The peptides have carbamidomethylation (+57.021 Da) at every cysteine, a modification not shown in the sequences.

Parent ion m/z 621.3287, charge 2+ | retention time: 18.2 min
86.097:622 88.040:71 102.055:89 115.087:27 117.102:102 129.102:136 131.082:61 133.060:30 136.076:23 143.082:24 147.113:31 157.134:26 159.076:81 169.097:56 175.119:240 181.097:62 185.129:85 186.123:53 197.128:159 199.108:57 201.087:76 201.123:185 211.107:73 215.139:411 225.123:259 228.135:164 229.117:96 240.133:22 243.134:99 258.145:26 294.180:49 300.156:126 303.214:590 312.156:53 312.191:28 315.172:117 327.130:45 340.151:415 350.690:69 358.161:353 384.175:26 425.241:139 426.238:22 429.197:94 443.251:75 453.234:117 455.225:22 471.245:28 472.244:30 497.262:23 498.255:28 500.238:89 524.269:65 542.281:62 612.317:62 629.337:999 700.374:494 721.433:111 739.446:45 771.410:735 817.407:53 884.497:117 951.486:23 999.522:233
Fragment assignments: 86.097 [Imm-L/I]; 88.040 [Imm-D]; 102.055 [a1]; 115.087 [internal AA-CO]; 143.082 [internal AA]; 157.134 [internal IA-CO]; 169.097 [internal AP]; 175.119 [y1]; 185.129 [internal IA]; 201.123 [internal LD-CO]; 215.139 [a2]; 225.123 [b2-H2O]; 229.117 [internal LD]; 240.133 [internal AAP]; 243.134 [b2]; 300.156 [internal DIA]; 303.214 [y2]; 315.172 [y6++]; 327.130 [internal PGGD]; 340.151 [b3-H2O]; 350.690 [y7++]; 358.161 [b3]; 443.251 [a4]; 453.234 [b4-H2O]; 455.225 [internal PGGDK]; 471.245 [b4]; 524.269 [b5-H2O]; 542.281 [b5]; 612.317 [prec-H2O++]; 629.337 [y6]; 700.374 [y7]; 771.410 [y8]; 884.497 [y9]; 999.522 [y10]
Possible sequences:
- ELDIAAPGGDKR (0.99)
Modifications: none
Theoretical neutral mass: 1240.6412 Da
Error: +1.4 ppm
Bond coverage: 7 of 11
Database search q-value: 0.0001
Protein: Peptidase, S8A (Subtilisin) subfamily (MXAN_3285, Q1D789)
Position in protein: 325-336
Neutral mass: 1240.643 Da

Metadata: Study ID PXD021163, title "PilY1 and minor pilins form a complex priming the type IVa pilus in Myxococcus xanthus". Origin (species): Myxococcus xanthus DK 1622. Sample details: strain: DK1622 derivative. Proteolysis: trypsin. The instrument in this experiment was Q Exactive.